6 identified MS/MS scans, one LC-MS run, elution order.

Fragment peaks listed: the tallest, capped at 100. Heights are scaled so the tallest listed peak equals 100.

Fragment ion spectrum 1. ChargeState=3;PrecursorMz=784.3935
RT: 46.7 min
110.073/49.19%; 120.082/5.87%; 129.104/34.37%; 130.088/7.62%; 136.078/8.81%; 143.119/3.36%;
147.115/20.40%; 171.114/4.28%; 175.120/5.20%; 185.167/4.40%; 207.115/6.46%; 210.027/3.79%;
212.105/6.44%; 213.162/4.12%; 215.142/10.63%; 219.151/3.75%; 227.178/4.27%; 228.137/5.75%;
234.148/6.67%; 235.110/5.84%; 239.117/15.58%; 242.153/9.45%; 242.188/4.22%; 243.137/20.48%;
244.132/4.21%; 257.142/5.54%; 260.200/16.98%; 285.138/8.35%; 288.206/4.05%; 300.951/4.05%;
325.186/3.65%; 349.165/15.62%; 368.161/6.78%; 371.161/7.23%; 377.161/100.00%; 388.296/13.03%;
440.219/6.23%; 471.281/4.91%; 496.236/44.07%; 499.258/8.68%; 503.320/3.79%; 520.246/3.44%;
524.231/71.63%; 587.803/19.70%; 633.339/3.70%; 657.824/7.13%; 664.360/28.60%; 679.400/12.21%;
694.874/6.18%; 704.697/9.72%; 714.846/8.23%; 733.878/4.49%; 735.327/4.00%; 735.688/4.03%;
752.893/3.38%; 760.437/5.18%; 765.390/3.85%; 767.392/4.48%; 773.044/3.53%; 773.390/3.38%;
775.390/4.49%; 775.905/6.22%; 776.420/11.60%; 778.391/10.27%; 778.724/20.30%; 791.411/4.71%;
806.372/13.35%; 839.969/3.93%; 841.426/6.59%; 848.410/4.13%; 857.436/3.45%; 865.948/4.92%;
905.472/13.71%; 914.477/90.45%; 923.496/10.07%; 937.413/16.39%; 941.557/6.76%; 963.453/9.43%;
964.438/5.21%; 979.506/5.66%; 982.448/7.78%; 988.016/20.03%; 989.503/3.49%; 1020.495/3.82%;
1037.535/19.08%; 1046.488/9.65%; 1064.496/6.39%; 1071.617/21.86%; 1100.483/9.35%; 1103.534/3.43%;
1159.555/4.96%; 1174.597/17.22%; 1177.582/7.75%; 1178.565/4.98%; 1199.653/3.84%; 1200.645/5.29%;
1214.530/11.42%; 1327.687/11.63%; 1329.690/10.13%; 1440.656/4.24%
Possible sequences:
  (pyro)-QQHFPNLDTIHNYEQDKLK (prob. 99%)
Molecular formula: C105H155N29O33
Intensity explained: 67%
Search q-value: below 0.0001
What each peak is:
110.073 → immonium H
120.082 → immonium F
129.104 → y1-H2O+
130.088 → y1-NH3+
136.078 → immonium Y
147.115 → y1+
212.105 → a2+
215.142 → internal TI
228.137 → internal NL
242.188 → y2-H2O+
244.132 → internal DK
257.142 → internal HF-CO
260.200 → y2+
285.138 → internal HF
349.165 → a3+
377.161 → b3+
388.296 → y3+
440.219 → internal PNLD
496.236 → a4+
503.320 → y4+
524.231 → b4+
587.803 → y9++
657.824 → b11++
694.874 → y11++
704.697 → y17+++
714.846 → b12++
735.327 → b6+
760.437 → y6+
778.391 → prec-H2O+++
778.724 → prec-NH3+++
848.410 → b7+
857.436 → y14-NH3++
865.948 → y14++
905.472 → y7-H2O+
914.477 → y15++
923.496 → y7+
963.453 → b8+
979.506 → y16-NH3++
982.448 → b16++
988.016 → y16++
1037.535 → y8+
1046.488 → b17++
1064.496 → b9+
1159.555 → b10-H2O+
1174.597 → y9+
1177.582 → b10+
Probably co-isolated: IEINYMSNDDLSR, charge 2, m/z 785.37; its peaks: y1+ 175.120, b2+ 243.137, y7+ 806.372, y8+ 937.413, y9+ 1100.483, y10+ 1214.530

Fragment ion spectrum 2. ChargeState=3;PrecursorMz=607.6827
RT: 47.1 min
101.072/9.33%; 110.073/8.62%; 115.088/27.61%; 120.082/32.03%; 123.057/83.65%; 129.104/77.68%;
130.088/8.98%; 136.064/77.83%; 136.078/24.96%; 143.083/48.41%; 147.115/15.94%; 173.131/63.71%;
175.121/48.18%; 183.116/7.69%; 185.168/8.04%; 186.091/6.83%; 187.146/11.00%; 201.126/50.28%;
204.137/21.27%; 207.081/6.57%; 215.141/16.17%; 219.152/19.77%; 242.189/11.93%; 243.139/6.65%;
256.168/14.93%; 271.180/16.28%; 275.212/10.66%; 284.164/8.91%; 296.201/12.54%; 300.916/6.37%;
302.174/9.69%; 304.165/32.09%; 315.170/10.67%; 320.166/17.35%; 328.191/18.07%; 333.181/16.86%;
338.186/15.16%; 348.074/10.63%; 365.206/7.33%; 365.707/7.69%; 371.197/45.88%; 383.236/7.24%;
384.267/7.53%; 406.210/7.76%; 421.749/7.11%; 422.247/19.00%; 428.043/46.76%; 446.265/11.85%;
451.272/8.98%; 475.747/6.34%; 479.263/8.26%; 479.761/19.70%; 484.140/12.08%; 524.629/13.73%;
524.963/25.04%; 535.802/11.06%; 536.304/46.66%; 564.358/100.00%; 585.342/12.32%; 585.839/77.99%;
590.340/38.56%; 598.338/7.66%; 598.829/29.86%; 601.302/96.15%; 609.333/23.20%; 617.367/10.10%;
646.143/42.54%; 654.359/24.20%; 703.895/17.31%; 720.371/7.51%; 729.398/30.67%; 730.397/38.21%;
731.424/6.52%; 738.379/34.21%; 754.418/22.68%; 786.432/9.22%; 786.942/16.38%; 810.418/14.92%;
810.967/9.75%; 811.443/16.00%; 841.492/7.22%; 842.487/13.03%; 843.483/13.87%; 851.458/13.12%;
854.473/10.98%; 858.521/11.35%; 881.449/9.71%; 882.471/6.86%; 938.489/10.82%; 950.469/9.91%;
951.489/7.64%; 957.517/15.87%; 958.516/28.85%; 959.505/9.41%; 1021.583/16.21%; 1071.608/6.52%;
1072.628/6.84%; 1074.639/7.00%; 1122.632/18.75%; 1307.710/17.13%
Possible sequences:
  LSLTVGQTYQLNDIKK (prob. 99%)
Molecular formula: C81H137N21O26
Intensity explained: 21%
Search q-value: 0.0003
What each peak is:
101.072 → immonium Q
129.104 → y1-H2O+
130.088 → y1-NH3+
136.078 → immonium Y
147.115 → y1+
173.131 → a2+
183.116 → b2-H2O+
201.126 → b2+
275.212 → y2+
296.201 → b3-H2O+
617.367 → y5+
654.359 → y11++
703.895 → y12++
754.418 → y13++
810.967 → y14++
841.492 → y7-NH3+
854.473 → y15++
858.521 → y7+
1021.583 → y8+
1122.632 → y9+
1307.710 → y11+
Probably co-isolated: LSHISTGGGASLEYLEGK, charge 3, m/z 606.99; its peaks: y2+ 204.137, y3+ 333.181, b3+ 338.186, y4+ 446.265, b4+ 451.272, y5+ 609.333, y6+ 738.379, b9+ 810.418, y7+ 851.458, y8+ 938.489

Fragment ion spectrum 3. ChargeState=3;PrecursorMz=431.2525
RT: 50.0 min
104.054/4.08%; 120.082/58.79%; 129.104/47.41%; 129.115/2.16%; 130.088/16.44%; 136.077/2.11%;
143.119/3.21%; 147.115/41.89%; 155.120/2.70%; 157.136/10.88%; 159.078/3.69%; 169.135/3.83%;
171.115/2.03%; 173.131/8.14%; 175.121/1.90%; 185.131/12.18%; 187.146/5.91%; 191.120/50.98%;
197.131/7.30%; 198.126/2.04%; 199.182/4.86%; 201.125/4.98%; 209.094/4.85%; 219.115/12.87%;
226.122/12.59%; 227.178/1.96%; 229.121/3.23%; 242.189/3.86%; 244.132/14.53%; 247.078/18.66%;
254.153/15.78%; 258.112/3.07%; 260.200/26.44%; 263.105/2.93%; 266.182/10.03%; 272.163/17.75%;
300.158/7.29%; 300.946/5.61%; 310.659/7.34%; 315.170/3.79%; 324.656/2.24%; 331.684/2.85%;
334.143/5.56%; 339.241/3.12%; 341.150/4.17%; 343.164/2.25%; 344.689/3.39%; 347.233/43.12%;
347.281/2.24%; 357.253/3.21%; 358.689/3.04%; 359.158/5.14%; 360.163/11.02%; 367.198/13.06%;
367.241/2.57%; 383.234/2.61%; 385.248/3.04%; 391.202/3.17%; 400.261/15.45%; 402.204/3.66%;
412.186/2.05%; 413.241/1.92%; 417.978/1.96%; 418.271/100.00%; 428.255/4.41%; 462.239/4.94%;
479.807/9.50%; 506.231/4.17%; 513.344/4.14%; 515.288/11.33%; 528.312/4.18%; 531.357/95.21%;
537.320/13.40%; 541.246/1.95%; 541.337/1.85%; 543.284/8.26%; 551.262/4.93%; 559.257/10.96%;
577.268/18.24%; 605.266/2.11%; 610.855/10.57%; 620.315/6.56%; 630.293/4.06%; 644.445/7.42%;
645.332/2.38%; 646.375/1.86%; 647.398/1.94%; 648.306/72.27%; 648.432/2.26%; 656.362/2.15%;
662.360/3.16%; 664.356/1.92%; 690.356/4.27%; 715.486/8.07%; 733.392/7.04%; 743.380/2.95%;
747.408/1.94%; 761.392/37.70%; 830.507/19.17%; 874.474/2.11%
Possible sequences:
  AFDKDAIIASLK (prob. 99%)
Molecular formula: C59H98N14O18
Intensity explained: 81%
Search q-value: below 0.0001
What each peak is:
120.082 → immonium F
129.104 → y1-H2O+
130.088 → y1-NH3+
147.115 → y1+
157.136 → internal AI-CO
159.078 → internal AS
185.131 → internal AI
191.120 → a2+
199.182 → internal II-CO
201.125 → y4-NH3++
219.115 → b2+
227.178 → internal II
242.189 → y2-H2O+
244.132 → internal DK
254.153 → internal IAS-H2O
260.200 → y2+
263.105 → internal FD
266.182 → y5++
272.163 → internal IAS
300.158 → internal DAI
315.170 → internal KDA
324.656 → b6++
334.143 → b3+
347.233 → y3+
359.158 → internal DKD
385.248 → internal IIAS
391.202 → internal FDK
400.261 → y4-H2O+
413.241 → internal DAII
418.271 → y4+
428.255 → internal KDAI
462.239 → b4+
479.807 → y9++
506.231 → internal FDKD
513.344 → y5-H2O+
528.312 → y10-H2O++
531.357 → y5+
537.320 → y10++
559.257 → b5-H2O+
577.268 → b5+
610.855 → y11++
620.315 → a6+
630.293 → b6-H2O+
644.445 → y6+
646.375 → prec++
648.306 → b6+
715.486 → y7+
733.392 → a7+
743.380 → b7-H2O+
761.392 → b7+
830.507 → y8+
874.474 → b8+

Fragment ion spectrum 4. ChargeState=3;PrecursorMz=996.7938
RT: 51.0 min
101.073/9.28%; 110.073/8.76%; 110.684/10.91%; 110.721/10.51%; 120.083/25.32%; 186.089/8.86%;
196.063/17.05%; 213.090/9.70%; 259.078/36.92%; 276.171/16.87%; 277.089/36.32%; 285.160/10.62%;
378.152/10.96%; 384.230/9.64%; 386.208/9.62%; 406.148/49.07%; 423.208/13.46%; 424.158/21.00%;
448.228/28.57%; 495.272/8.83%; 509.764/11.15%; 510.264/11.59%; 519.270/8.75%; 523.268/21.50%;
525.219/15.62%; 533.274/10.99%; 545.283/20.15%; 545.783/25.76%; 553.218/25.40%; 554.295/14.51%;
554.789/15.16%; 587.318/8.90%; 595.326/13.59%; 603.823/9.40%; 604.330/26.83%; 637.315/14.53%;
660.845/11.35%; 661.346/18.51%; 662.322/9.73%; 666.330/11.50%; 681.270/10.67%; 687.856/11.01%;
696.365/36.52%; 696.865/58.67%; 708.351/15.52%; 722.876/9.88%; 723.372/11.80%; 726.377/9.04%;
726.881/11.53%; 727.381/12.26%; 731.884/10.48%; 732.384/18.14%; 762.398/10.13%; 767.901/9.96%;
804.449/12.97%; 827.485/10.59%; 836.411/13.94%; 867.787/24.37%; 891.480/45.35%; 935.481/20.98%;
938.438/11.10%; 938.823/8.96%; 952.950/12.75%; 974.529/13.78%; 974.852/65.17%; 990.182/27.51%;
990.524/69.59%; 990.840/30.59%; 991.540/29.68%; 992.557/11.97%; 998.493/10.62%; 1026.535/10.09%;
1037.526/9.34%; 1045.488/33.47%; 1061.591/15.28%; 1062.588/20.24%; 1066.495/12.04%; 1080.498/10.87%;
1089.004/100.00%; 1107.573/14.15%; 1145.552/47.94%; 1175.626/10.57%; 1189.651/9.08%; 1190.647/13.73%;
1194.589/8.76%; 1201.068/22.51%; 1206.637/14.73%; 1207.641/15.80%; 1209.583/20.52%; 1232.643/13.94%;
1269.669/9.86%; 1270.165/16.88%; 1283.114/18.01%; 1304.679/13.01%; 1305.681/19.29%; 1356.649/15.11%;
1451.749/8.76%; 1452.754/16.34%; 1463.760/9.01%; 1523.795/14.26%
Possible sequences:
  EM(ox)FFQISGQTEDDLHKQFEEGAETR (prob. 99%)
Molecular formula: C128H190N34O47S
Intensity explained: 34%
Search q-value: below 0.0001
What each peak is:
101.073 → immonium Q
110.073 → immonium H
120.083 → immonium F
213.090 → b2-CH4SO+
259.078 → b2-H2O+
276.171 → y2+
277.089 → b2+
406.148 → b3-H2O+
423.208 → internal FFQ
424.158 → b3+
533.274 → y5+
553.218 → b4-H2O+
662.322 → y6+
666.330 → y11++
681.270 → b5-H2O+
722.876 → y12++
723.372 → y12++ 13C
938.438 → y8+
952.950 → y16++
1045.488 → y18++
1066.495 → y9+
1080.498 → y19-NH3++
1089.004 → y19++
1145.552 → y20++
1194.589 → y10+
1201.068 → y21-NH3++
1209.583 → y21++
1283.114 → y22++
1356.649 → y23++
Probably co-isolated: ATGGVHNAQVTAVNAAAFDQAVSSLRPM(ox)GK, charge 3, m/z 995.52; its peaks: b5+ 386.208, y4+ 448.228, b6+ 523.268, y5+ 604.330, b7+ 637.315, b8+ 708.351, y7+ 804.449, b9+ 836.411, y8+ 891.480, b10+ 935.481, y10+ 1061.591, b12+ 1107.573, y11+ 1189.651, b13+ 1206.637, y12+ 1304.679, y13+ 1451.749

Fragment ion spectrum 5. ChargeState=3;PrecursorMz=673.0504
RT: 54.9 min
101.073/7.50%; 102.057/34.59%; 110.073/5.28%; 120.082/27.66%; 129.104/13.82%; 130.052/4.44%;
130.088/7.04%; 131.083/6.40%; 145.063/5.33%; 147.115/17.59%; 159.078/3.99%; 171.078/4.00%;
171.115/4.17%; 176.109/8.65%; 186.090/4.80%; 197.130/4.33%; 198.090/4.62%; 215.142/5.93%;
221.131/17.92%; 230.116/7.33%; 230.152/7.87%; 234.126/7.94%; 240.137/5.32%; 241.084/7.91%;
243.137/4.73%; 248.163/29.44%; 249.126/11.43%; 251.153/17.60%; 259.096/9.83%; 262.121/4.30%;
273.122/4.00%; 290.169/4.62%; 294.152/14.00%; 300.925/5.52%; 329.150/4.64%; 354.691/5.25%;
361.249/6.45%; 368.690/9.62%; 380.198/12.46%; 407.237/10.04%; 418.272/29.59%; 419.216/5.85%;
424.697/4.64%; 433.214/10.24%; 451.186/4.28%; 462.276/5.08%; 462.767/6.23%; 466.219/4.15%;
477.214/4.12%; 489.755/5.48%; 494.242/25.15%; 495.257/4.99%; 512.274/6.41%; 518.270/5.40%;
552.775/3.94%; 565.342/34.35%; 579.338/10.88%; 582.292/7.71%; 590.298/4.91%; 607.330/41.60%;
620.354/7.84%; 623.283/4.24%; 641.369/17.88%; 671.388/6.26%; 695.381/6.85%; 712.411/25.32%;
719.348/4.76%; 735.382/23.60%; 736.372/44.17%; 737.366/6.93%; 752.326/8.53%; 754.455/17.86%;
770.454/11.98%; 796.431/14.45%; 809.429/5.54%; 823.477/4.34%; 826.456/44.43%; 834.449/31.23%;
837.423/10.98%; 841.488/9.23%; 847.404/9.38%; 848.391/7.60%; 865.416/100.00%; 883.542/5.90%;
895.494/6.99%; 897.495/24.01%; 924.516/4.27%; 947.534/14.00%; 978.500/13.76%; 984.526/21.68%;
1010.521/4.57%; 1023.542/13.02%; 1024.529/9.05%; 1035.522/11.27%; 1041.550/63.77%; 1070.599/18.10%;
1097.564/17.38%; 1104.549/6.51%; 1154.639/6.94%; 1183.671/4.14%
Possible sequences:
  KALEQALSTQIVDNVLM(ox)K (prob. 99%)
Molecular formula: C87H153N23O29S
Intensity explained: 22%
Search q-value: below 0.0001
What each peak is:
101.073 → immonium Q
102.057 → immonium E
129.104 → y1-H2O+
130.088 → y1-NH3+
147.115 → y1+
230.152 → y2-CH4SO+
294.152 → y2+
407.237 → y3+
462.767 → b9-H2O++
620.354 → y5+
641.369 → b6+
735.382 → y6+
754.455 → b7+
770.454 → y7-CH4SO+
823.477 → b8-H2O+
834.449 → y7+
841.488 → b8+
883.542 → y8-CH4SO+
947.534 → y8+
1070.599 → b10+
Probably co-isolated: LHENIEELGSANFFGITK, charge 3, m/z 673.69; its peaks: y2+ 248.163, b2+ 251.153, y3+ 361.249, b3+ 380.198, y4+ 418.272, b4+ 494.242, y5+ 565.342, b5+ 607.330, y6+ 712.411, b6+ 736.372, y7+ 826.456, b7+ 865.416, y8+ 897.495, b8+ 978.500, y9+ 984.526, b9+ 1035.522, y10+ 1041.550, y11+ 1154.639

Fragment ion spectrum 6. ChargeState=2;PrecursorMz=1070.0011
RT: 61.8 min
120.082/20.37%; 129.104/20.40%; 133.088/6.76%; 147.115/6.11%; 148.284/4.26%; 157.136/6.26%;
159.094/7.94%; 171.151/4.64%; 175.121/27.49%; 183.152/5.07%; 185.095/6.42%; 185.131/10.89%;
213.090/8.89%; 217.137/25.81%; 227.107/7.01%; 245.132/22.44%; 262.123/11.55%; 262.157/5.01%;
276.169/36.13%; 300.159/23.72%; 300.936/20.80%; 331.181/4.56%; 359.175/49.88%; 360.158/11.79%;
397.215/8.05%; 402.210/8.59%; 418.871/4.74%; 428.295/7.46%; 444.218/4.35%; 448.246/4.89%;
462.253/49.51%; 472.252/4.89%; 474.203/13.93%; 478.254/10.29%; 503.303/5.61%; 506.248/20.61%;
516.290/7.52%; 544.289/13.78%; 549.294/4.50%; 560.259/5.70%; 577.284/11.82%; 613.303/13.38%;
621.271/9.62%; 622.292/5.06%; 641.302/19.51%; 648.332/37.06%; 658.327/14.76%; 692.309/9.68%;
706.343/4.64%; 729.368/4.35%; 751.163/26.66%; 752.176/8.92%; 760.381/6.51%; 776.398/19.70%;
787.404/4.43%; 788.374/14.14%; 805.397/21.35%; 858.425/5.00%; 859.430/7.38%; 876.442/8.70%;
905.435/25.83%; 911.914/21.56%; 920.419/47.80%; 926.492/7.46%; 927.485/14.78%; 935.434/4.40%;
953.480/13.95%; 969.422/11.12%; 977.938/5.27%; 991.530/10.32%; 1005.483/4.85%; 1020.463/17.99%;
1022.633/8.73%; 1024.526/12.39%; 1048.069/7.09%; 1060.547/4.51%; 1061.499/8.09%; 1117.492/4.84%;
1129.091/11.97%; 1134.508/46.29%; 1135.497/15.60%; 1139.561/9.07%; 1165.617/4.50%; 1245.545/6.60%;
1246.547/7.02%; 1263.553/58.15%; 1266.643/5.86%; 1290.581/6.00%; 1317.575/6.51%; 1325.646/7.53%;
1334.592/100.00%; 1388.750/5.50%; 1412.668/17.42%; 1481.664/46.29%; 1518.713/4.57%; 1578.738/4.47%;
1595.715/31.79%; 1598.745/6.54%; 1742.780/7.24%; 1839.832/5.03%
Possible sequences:
  LADPFNFAENDEQWWTR (prob. 99%)
Molecular formula: C98H131N25O30
Intensity explained: 69%
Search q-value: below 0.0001
What each peak is:
120.082 → immonium F
157.136 → a2+
159.094 → immonium W
175.121 → y1+
185.095 → internal DP-CO
185.131 → b2+
213.090 → internal DP
217.137 → internal PF-CO
245.132 → internal PF
262.123 → internal FN
276.169 → y2+
300.159 → b3+
359.175 → internal PFN
360.158 → internal DPF
397.215 → b4+
462.253 → y3+
474.203 → internal DPFN
506.248 → internal PFNF
516.290 → a5+
544.289 → b5+
577.284 → internal PFNFA
641.302 → b6-NH3+
648.332 → y4+
658.327 → b6+
776.398 → y5+
788.374 → b7-NH3+
805.397 → b7+
858.425 → b8-H2O+
876.442 → b8+
905.435 → y6+
911.914 → y14-NH3++
920.419 → y14++
969.422 → y15-NH3++
977.938 → y15++
1005.483 → b9+
1020.463 → y7+
1117.492 → y8-NH3+
1134.508 → y8+
1245.545 → y9-H2O+
1246.547 → y9-H2O+ 13C
1263.553 → y9+
1317.575 → y10-NH3+
1334.592 → y10+
1481.664 → y11+
1595.715 → y12+
1742.780 → y13+
1839.832 → y14+

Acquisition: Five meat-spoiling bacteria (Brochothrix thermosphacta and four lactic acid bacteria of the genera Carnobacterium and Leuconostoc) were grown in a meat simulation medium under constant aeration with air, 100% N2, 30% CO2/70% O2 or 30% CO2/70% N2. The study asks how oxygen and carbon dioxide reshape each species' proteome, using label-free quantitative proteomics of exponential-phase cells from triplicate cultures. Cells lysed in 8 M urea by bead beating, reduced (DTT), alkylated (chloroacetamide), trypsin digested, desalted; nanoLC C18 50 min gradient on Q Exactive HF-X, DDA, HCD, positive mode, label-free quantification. The sample was digested using trypsin. The instrument in this experiment was Q Exactive HF-X; ions were fragmented by HCD.